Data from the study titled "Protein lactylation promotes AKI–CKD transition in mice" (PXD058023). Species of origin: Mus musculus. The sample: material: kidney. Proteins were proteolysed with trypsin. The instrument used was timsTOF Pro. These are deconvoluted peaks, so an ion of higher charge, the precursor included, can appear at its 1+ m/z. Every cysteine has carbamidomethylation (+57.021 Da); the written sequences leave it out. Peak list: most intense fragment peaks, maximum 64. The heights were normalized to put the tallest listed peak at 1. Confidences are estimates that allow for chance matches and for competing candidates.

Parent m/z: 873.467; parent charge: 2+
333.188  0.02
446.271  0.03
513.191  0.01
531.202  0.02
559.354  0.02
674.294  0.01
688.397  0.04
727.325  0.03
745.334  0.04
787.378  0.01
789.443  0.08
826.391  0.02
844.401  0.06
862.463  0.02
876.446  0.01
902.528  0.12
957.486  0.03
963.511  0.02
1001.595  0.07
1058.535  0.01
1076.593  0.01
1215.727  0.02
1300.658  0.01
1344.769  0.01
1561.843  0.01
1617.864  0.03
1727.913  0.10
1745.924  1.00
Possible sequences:
* GAGTDEK(hib)VLTEIIASR (90%)
Modified residues: hydroxyisobutyrylation on K7 | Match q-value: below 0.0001 | Protein: Annexin A5 (Anxa5, P48036) | Protein's organism: Mus musculus | Precursor neutral mass: 1744.919 Da | Order not fixed by the main ion series: G1-A2, G3-D5, A14-R16
Explained peaks: 333.188 (y3), 446.271 (y4), 559.354 (y5), 688.397 (y6), 789.443 (y7), 902.528 (y8), 1001.595 (y9), 1215.727 (y10), 1344.769 (y11), 1617.864 (y14), 531.202 (b6), 745.334 (b7), 844.401 (b8), 957.486 (b9), 1058.535 (b10), 1300.658 (b12), 513.191 (b6-H2O), 727.325 (b7-H2O), 826.391 (b8-H2O), 1745.924 (p)